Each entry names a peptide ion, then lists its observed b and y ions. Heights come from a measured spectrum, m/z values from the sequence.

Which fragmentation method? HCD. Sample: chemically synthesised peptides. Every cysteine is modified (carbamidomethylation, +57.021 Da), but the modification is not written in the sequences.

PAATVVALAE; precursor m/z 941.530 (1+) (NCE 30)
169.10 21 b2
219.10 5 y2
240.13 90 b3
341.18 86 b4
440.25 100 b5
539.32 82 b6
610.36 72 b7
723.44 28 b8
794.48 7 b9

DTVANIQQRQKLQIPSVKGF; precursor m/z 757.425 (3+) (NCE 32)
166.09 23 y1
217.08 62 b2
223.11 23 y2
316.15 32 b3
351.20 79 y3
387.19 23 b4
450.27 9 y4
501.23 14 b5
537.30 5 y5
614.31 14 b6
634.36 100 y6
641.85 4 b11^2
698.39 20 b12^2
700.92 5 y12^2
747.44 18 y7
762.42 18 b13^2
764.95 7 y13^2
818.96 16 b14^2
828.98 20 y14^2
875.50 7 y8
885.52 14 y15^2
911.00 12 b16^2
942.54 36 y16^2
960.54 23 b17^2
978.06 68 y17^2
988.58 7 y9
1024.58 11 b18^2
1026.53 7 b9
1027.60 25 y18^2
1154.59 7 b10
1282.69 4 b11

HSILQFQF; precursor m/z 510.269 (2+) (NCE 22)
166.09 61 y1
290.17 10 b5^2
294.14 14 y2
363.70 22 b6^2
427.73 13 b7^2
441.21 6 y3
451.27 16 b4
579.32 100 b5
726.39 41 b6
854.45 32 b7

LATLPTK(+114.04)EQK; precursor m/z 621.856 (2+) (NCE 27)
147.11 2 y1
185.13 9 b2
275.17 1 y2
286.18 24 b3
399.26 3 b4
404.21 1 y3
422.73 23 y6^2
479.27 5 y7^2
529.80 5 y8^2
565.31 3 y9^2
646.35 2 y4
747.40 3 y5
844.45 100 y6
957.54 10 y7
1058.58 12 y8
1129.62 2 y9

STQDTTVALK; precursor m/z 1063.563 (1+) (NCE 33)
147.11 26 y1
260.20 29 y2
317.15 18 b3
331.23 100 y3
430.30 84 y4
432.17 66 b4
531.35 64 y5
533.22 57 b5
632.40 59 y6
634.27 47 b6
733.34 31 b7
747.42 35 y7
804.37 33 b8
875.48 14 y8
917.46 13 b9

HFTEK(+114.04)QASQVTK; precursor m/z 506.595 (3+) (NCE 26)
147.11 19 y1
248.16 17 y2
285.13 17 b2
347.23 7 y3
379.19 27 b5^2
381.21 4 y7^2
386.18 10 b3
443.21 29 b6^2
475.29 6 y4
478.73 19 b7^2
515.22 19 b4
522.25 5 b8^2
562.32 61 y5
586.28 6 b9^2
617.33 14 y10^2
633.36 100 y6
635.81 10 b10^2
686.34 9 b11^2
690.86 11 y11^2
757.36 7 b5
761.42 35 y7

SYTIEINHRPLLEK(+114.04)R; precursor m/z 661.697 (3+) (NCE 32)
175.12 5 y1
251.10 18 b2
352.15 11 b3
417.26 12 y2
513.31 4 y7^2
546.30 1 y3
581.84 8 y8^2
638.87 18 y9^2
659.38 2 y4
695.41 37 y10^2
759.93 78 y11^2
816.47 53 y12^2
866.99 100 y13^2
869.52 16 y6
948.53 2 y14^2

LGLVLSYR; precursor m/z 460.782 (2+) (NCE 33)
171.11 17 b2
175.12 14 y1
284.20 27 b3
338.18 5 y2
383.27 3 b4
425.21 34 y3
538.30 100 y4
637.37 76 y5
750.45 20 y6
807.47 71 y7

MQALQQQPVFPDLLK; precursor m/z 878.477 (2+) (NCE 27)
147.11 5 y1
260.11 27 b2
260.20 5 y2
331.14 49 b3
373.28 4 y3
444.23 15 b4
572.29 13 b5
585.36 53 y5
700.34 15 b6
732.43 24 y6
748.93 2 y13^2
828.40 20 b7
831.50 3 y7
928.55 100 y8
1024.52 6 b9
1056.61 17 y9
1171.59 7 b10
1184.67 24 y10
1312.73 22 y11
1425.81 12 y12
1496.85 15 y13